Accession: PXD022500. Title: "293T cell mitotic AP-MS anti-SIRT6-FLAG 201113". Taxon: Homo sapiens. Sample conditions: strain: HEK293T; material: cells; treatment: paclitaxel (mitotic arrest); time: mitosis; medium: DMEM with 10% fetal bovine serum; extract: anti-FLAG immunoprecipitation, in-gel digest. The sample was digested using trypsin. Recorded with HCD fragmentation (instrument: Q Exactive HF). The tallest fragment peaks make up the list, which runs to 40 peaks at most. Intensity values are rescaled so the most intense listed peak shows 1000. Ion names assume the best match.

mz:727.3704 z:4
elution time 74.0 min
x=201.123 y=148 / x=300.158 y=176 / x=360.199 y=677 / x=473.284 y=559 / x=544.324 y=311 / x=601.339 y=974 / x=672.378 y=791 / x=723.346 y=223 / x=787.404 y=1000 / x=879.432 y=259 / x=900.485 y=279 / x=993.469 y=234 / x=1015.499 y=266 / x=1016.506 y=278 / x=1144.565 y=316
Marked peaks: y3+ 360.20, y4+ 473.28, y5+ 544.32, y6+ 601.34, y7+ 672.38, y8+ 787.40, y9+ 900.49, y10+ 1015.50, y11+ 1144.57, b3+ 300.16, b9+ 993.47, y10+ iso1 1016.51
Proposed peptide: VAEFFQGVDVIVNASSVEDIDAGAIGQR
Conf.: fairly confident, 90%
Mods: none; Elemental formula: C127H200N34O44; Theoretical neutral mass: 2905.4458 Da; Mass error: +2.3 ppm; Matched intensity: 90%; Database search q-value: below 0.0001; Source protein: Drebrin (DBN1, Q16643); Taxon: Homo sapiens; Observed mass: 2905.452 Da